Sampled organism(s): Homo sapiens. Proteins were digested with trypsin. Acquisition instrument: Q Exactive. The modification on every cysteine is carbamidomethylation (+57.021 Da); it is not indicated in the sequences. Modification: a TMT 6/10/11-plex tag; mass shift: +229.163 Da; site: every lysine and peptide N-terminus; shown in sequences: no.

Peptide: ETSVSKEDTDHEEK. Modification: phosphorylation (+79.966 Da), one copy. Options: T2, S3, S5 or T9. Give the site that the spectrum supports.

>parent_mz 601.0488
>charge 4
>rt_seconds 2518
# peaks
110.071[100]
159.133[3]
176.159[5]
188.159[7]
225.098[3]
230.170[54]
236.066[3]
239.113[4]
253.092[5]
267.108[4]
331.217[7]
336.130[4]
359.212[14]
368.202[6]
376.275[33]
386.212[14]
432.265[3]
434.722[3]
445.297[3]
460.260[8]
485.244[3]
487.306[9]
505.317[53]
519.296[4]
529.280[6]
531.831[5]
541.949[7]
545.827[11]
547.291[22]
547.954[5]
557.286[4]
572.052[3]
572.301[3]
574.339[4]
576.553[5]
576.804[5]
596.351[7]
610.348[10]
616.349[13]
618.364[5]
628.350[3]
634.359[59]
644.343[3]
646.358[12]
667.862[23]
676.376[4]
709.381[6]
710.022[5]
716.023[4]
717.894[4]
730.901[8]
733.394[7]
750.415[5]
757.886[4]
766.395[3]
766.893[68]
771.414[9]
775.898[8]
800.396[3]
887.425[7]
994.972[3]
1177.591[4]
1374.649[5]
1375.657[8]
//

ETSVSKEDT[Phospho]DHEEK, modified at T9. T9 fits b6^2 at 545.827, b7^2 at 610.348 and b8^2 at 667.862; the alternative, S5, fails to. The observation of b3 at 547.291, b4 at 646.358 and b8^2 at 667.862 is consistent with T9 and inconsistent with S3. T9 fits b3 at 547.291, b4 at 646.358 and b8^2 at 667.862; the alternative, T2, fails to.

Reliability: confident
Identified fragments: imm H = 110.071 | internal DH-CO = 225.098 | intact tag = 230.170 | internal HE-CO = 239.113 | internal DH = 253.092 | internal HE = 267.108 | a1 = 331.217 | b1 = 359.212 | y1 = 376.275 | y4^2 = 386.212 | a2 = 432.265 | y5-H2O^2 = 434.722 | internal SK = 445.297 | b2 = 460.260 | y6-H3PO4^2 = 485.244 | y2-H2O = 487.306 | y2 = 505.317 | a3 = 519.296 | b3-H2O = 529.280 | b6^2 = 545.827 | b3 = 547.291 | internal SKE = 574.339 | precursor-H3PO4^4 = 576.553 | precursor-H3PO4^4 13C = 576.804 | b7^2 = 610.348 | y3-H2O = 616.349 | a4 = 618.364 | b4-H2O = 628.350 | y3 = 634.359 | b4 = 646.358 | b8^2 = 667.862 | b9-H3PO4^2 = 709.381 | b5 = 733.394 | b10-H3PO4^2 = 766.893 | y4 = 771.414